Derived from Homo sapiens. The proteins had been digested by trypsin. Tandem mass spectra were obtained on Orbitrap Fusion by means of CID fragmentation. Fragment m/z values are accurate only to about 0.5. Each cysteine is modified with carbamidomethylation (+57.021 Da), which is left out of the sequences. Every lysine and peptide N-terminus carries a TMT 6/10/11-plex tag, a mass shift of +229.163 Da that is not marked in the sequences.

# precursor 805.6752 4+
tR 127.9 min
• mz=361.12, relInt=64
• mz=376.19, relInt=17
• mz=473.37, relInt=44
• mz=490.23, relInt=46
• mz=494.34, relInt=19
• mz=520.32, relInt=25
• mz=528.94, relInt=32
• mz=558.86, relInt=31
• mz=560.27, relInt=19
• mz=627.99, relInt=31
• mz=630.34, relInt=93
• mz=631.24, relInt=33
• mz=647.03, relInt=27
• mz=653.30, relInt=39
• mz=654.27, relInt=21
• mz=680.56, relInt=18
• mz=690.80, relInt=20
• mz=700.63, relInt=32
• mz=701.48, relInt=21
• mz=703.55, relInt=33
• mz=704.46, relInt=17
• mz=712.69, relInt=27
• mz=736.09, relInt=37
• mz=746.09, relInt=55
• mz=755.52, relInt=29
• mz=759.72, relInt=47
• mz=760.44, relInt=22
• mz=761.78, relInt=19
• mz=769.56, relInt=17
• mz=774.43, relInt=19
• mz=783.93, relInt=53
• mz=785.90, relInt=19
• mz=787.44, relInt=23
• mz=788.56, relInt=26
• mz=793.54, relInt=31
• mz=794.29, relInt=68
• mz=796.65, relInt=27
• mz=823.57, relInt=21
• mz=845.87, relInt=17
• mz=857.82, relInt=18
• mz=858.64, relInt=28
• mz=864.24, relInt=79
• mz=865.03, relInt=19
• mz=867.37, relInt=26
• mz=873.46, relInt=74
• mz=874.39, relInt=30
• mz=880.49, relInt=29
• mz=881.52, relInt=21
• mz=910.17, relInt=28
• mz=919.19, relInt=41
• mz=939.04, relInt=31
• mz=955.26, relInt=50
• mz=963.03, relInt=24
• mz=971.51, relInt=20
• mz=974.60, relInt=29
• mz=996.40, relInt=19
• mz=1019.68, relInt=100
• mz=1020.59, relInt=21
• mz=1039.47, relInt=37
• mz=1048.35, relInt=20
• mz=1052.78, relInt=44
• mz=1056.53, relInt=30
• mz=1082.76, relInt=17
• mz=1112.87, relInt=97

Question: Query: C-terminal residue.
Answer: R (arginine).

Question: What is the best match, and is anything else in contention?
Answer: {"LVSPETEASEESLQFNLEKPATGER": "99%"}

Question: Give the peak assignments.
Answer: 361.12 (y3), 494.34 (y7(2+)), 630.34 (y6), 631.24 (y6+i), 746.09 (y11(2+) or y18(3+)), 755.52 (b5), 910.17 (y14(2+)), 939.04 (b15(2+)), 974.60 (y15(2+)), 996.40 (b16(2+)), 1039.47 (y16(2+)), 1052.78 (b17(2+)), 1056.53 (b8), 1082.76 (y17(2+))

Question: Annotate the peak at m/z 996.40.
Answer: The ion observed at m/z 996.40 is b16(2+). It represents the first 16 residues (LVSPETEASEESLQFN), charge 2+.